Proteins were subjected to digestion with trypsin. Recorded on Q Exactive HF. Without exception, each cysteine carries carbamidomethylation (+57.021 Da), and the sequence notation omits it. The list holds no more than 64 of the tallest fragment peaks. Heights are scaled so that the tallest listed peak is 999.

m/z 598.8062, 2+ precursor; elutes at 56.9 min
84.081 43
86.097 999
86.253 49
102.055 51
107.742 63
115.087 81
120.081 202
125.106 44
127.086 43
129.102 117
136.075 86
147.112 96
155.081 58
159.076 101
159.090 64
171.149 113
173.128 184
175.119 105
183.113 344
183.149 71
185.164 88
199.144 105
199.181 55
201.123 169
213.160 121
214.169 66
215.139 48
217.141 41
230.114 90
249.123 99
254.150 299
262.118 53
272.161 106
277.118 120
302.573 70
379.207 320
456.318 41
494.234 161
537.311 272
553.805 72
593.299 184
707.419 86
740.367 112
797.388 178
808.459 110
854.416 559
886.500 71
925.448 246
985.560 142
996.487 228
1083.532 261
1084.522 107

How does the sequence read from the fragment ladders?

With m/z 598.8062 and charge 2+, the precursor has a neutral mass of 1195.598 Da.

y ions, from the C-terminus, starting at water plus a proton (19.018):
y1 175.119: +156.101 = R
y3 379.207: +204.088 = a gap that fits F + G (order open)
y4 494.234: +115.027 = D
y5 593.299: +99.065 = V
y6 740.367: +147.068 = F
y7 797.388: +57.021 = G
y8 854.416: +57.028 = G
y9 925.448: +71.032 = A
y10 996.487: +71.039 = A
y11 1083.532: +87.045 = S
Step from the last y ion to MH+: 113.07 = L/I

b ladder from the N-terminus, baseline proton = 1.007:
b2 201.123: +200.116 = a gap that fits L/I + S, or T + V (order open)
b3 272.161: +71.038 = A

Together the steps give LSAAGGFVD(204.088 Da)R, with each open stretch written as its mass. Each L may be isoleucine.

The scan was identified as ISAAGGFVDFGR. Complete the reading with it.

204.088 = FG (calculated 204.090)
Whole peptide: calculated 1195.599 Da, measured 1195.598.

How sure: 0.99
Peak annotations: imm. L/I 86.097; y8 854.416; b2-18 183.113; y3 379.207; b3-18 254.150; y11 1083.532; y9 925.448; y10 996.487; imm. F 120.081; a2 173.128; y5 593.299; y7 797.388; b2 201.123; y4 494.234; y6 740.367; b3 272.161; y1 175.119; internal SA 159.076; internal SAA 230.114; internal GGF 262.118